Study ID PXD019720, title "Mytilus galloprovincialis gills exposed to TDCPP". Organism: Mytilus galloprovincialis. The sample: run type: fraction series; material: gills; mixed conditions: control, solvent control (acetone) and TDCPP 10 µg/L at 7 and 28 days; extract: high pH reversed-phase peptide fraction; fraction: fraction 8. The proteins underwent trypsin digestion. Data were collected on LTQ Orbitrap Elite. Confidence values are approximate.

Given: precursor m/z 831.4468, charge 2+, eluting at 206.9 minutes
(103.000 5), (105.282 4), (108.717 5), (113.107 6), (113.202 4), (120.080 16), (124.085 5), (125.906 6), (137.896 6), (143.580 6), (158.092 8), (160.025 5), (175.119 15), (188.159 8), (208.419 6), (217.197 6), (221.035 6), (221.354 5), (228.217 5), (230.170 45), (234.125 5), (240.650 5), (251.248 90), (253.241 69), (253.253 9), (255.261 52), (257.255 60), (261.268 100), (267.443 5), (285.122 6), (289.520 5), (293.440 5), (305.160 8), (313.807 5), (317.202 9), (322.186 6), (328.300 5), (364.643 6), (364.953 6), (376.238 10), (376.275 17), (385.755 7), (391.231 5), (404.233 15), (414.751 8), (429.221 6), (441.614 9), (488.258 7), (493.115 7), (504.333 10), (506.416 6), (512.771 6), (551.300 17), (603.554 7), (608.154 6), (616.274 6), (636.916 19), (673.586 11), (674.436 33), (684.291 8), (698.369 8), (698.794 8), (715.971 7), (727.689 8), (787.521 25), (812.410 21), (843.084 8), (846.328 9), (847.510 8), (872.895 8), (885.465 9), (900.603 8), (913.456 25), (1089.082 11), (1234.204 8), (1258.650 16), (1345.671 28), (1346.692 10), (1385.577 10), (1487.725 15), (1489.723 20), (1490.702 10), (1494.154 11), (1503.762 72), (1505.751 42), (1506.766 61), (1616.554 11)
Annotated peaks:
ion	m/z
y1 +R	175.119
y2 +F	322.186
y10	1258.650
b1 +[TMT6plex]-S	317.202
b2 +S	404.233
b3 +F	551.300
b4 +F	698.369
b5 +N	812.410
b6 +T	913.456
y1-NH3	158.092
y2-NH3	305.160
a2	376.238
a6	885.465
immonium F	120.080
whole tag	230.170
Matches:
1. [TMT6plex]-SSFFNTLNSLFR (confidence 65%)
2. [TMT6plex]-SSFFNTINSIFR (confidence 35%)
The sequence fits with Ile and with Leu.
Neutral mass: 1660.879 Da